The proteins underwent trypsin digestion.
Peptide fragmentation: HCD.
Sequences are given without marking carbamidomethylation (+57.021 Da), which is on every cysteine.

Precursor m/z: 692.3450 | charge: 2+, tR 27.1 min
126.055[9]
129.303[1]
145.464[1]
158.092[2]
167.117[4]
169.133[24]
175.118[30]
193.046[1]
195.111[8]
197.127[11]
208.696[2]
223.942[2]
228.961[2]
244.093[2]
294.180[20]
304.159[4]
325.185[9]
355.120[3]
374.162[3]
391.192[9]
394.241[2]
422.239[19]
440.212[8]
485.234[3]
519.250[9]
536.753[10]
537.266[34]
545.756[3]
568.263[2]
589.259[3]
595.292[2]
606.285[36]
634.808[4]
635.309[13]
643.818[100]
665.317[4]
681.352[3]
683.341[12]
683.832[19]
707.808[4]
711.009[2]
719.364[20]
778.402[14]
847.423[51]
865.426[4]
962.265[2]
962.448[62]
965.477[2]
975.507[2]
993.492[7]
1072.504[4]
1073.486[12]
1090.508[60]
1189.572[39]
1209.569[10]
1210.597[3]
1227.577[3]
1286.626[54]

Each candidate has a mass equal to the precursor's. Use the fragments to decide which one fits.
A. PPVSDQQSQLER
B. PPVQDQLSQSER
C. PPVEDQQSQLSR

(B)

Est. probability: 99%
Assigned peaks:
| m/z | ion |
|---|---|
| 643.818 | y11^2 |
| 962.448 | y8 |
| 1090.508 | y9 |
| 1286.626 | y11 |
| 847.423 | y7 |
| 1189.572 | y10 |
| 606.285 | y5 |
| 537.266 | b5 |
| 175.118 | y1 |
| 169.133 | int(PV-CO) |
| 294.180 | b3 |
| 719.364 | y6 |
| 422.239 | b4 |
| 683.832 | prec-NH3^2 |
| 778.402 | b7 |
| 635.309 | y11-NH3^2 |
| 683.341 | prec-H2O^2 |
| 1073.486 | y9-NH3 |
| 197.127 | int(PV) |
| 536.753 | y9-H2O^2 |
| 1209.569 | b11 |
| 519.250 | y4 |
| 391.192 | y3 |
| 325.185 | int(PVQ) |
| 195.111 | b2 |
| 440.212 | int(PVQD) |
| 993.492 | b9 |
| 1072.504 | y9-H2O |
| 634.808 | y11-H2O^2 |
| 167.117 | a2 |
| 304.159 | y2 |
| 665.317 | b6 |
| 681.352 | int(PVQDQL) |
| 545.756 | y9^2 |
| 374.162 | y3-NH3 |
| 485.234 | int(QDQL) |
| 589.259 | y5-NH3 |
| 595.292 | y10^2 |
| 158.092 | y1-NH3 |
| 394.241 | a4 |
| 244.093 | int(QD) |